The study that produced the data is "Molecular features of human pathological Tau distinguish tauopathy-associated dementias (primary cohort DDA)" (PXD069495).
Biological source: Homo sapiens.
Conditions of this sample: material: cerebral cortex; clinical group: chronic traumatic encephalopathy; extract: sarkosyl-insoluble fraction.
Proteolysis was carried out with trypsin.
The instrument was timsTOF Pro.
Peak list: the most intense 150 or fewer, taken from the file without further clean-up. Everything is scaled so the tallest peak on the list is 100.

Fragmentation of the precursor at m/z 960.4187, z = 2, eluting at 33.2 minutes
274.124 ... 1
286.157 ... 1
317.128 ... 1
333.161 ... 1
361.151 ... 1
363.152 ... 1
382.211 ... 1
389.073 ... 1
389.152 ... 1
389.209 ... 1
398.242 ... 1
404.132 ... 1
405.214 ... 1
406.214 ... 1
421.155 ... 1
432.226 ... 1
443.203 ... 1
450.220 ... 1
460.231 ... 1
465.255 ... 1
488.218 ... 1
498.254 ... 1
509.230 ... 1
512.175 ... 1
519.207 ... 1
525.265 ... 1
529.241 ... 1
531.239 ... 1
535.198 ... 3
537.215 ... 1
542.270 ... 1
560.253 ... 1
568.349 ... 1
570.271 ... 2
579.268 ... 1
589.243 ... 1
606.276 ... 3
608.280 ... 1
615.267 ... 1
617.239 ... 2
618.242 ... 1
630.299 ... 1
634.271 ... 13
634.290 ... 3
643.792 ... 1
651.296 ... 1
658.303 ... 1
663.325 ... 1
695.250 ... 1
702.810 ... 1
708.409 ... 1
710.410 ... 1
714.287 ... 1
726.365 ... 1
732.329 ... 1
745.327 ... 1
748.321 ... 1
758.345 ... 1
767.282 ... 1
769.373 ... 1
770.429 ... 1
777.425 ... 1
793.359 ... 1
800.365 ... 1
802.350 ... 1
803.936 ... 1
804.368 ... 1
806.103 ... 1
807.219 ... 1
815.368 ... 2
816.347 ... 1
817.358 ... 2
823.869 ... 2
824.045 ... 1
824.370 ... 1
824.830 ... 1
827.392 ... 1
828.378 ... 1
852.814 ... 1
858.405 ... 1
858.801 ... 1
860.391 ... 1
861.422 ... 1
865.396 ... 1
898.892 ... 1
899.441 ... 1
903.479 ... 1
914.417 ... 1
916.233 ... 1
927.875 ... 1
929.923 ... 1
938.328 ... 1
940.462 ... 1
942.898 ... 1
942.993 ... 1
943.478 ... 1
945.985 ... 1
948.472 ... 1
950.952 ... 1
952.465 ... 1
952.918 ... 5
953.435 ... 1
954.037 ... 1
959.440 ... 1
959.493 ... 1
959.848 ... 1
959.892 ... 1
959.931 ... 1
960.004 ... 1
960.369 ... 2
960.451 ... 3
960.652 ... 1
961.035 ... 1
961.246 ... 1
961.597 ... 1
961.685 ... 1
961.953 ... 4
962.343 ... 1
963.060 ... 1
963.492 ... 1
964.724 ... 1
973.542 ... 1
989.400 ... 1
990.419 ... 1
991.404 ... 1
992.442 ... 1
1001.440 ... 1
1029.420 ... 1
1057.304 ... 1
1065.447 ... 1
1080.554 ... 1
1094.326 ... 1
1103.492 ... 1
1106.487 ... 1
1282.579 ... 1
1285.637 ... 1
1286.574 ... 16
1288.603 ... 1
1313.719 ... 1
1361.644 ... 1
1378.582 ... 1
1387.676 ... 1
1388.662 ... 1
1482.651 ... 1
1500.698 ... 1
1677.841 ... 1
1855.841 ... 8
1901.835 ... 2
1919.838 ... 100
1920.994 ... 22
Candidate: C(+71.04)VM(+15.99)NVPSLC(+71.04)GTDHTER
Confidence: highly likely
Intensity explained: 58% | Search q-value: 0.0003 | From protein: Protein kinase C beta type (PRKCB, P05771) | Species: Homo sapiens | Observed mass: 1918.823 Da | Residues whose order the peaks leave open: C1-V2, P6-C9, T11-D12, T14-R16
Matched peaks: b2 = 274.124, y3 = 405.214, b3 = 421.155, internal PSLC(+71.04)G = 529.241, b4 = 535.198, y4 = 542.270, b5-64 = 570.271, a5 = 606.276, b5-17 = 617.239, b5-17 13C = 618.242, b5 = 634.271, y11^2 = 643.792, y6 = 758.345, y7 = 815.368, y14^2 = 823.869, y14^2 13C = 824.370, b8-17 = 914.417, y11 = 1286.574, b12 = 1378.582, precursor = 1919.838